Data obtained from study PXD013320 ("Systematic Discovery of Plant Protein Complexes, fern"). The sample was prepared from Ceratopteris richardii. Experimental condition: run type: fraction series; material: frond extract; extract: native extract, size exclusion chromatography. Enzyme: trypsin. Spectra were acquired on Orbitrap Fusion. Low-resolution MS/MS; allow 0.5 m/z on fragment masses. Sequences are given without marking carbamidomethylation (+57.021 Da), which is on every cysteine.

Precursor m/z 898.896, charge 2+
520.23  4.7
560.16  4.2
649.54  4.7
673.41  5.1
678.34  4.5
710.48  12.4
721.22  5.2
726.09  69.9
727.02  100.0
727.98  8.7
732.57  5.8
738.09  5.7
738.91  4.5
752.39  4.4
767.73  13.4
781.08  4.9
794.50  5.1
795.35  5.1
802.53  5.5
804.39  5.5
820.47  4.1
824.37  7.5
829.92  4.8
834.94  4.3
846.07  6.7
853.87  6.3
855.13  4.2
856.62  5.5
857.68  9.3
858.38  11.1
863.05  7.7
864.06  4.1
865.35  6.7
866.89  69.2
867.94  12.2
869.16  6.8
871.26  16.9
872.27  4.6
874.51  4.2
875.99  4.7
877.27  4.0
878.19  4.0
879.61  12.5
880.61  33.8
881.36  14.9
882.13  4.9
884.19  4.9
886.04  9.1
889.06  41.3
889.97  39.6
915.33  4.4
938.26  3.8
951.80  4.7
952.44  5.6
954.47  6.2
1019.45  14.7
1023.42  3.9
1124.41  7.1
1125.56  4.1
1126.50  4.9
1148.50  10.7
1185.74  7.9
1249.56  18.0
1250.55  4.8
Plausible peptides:
1) FDDGLTESQMLEHM(+15.99)K (0.98)
Bond coverage: 9 of 14
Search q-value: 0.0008
Protein: Glycine cleavage system P protein (KP509_33G048300, A0A8T2QQG9)
Protein's organism: Ceratopteris richardii
Measured neutral mass: 1795.777 Da
Interpreted peaks: y4 = 560.16 | y5 = 673.41 | y6 = 804.39 | y8 = 1019.45 | y9 = 1148.50 | y10 = 1249.56 | y12++ = 710.48 | y13++ = 767.73 | b8 = 865.35 | b10 = 1124.41 | a5 = 520.23 | b10 isotope = 1125.56 | y10 isotope = 1250.55